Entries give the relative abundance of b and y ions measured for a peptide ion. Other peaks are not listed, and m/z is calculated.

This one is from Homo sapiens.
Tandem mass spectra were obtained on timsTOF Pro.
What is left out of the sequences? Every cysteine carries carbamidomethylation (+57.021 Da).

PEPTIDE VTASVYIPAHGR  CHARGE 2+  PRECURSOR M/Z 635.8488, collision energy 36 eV
359.193	999	b4
369.199	520	y3
537.289	443	y5
650.373	485	y6
813.437	478	y7
999.537	570	y9
1070.574	429	y10

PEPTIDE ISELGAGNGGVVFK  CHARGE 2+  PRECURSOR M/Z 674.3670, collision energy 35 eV
294.181	503	y2
330.166	218	b3
393.250	646	y3
500.271	639	b5
549.340	909	y5
606.361	623	y6
777.425	526	y8
848.462	571	y9
856.416	406	b10
905.484	556	y10
1018.568	143	y11
1147.611	999	y12
1234.643	563	y13

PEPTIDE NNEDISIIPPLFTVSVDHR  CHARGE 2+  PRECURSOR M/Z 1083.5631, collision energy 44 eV
312.178	999	y2
473.163	607	b4
586.247	544	b5
786.363	373	b7
899.447	215	b8
960.490	405	y8
996.500	474	b9
1267.679	291	y11
1380.763	506	y12

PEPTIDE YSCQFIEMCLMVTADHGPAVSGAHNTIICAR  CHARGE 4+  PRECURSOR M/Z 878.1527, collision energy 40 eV
246.156	582	y2
251.103	618	b2
411.133	283	b3
492.756	613	y8^2+
519.271	324	y4
539.192	695	b4
556.785	633	y10^2+
632.355	494	y5
686.260	144	b5
733.403	469	y6
733.880	324	y14^2+
762.391	520	y15^2+
799.344	433	b6
830.920	500	y16^2+
847.445	340	y7
928.387	155	b7
974.476	999	y19^2+
1024.010	582	y20^2+
1059.427	273	b8
1089.531	330	y21^2+
1146.073	402	y22^2+
1226.088	252	y23^2+
1291.608	170	y24^2+
1466.753	319	y14

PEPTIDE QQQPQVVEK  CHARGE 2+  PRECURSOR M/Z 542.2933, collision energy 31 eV
276.155	527	y2
375.224	434	y3
385.183	337	b3
474.292	299	y4
482.236	240	b4
602.351	329	y5
610.294	223	b5
699.404	885	y6
827.462	999	y7
955.521	358	y8

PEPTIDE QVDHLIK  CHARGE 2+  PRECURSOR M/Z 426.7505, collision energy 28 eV
260.197	999	y2
480.220	633	b4
510.340	646	y4
593.304	480	b5
625.367	466	y5
724.435	453	y6

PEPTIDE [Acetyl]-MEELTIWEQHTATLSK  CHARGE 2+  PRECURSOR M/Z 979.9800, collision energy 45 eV
347.229	543	y3
432.144	552	b3
448.277	535	y4
519.314	683	y5
545.228	596	b4
620.361	771	y6
646.275	719	b5
757.420	675	y7
885.479	412	y8
1014.521	500	y9
1200.601	692	y10
1313.685	88	y11
1414.733	999	y12
1511.683	421	b12

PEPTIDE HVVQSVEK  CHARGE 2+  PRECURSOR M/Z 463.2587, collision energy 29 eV
237.135	559	b2
375.224	455	y3
462.256	289	y4
551.294	999	b5
590.314	369	y5
689.383	919	y6
779.405	398	b7
788.451	369	y7

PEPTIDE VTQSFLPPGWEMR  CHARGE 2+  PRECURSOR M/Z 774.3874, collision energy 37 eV
563.282	480	b5
621.281	783	y4
678.303	852	y5
773.419	852	b7
775.356	999	y6
872.408	450	y7
985.492	519	y8
1132.561	774	y9
1219.593	715	y10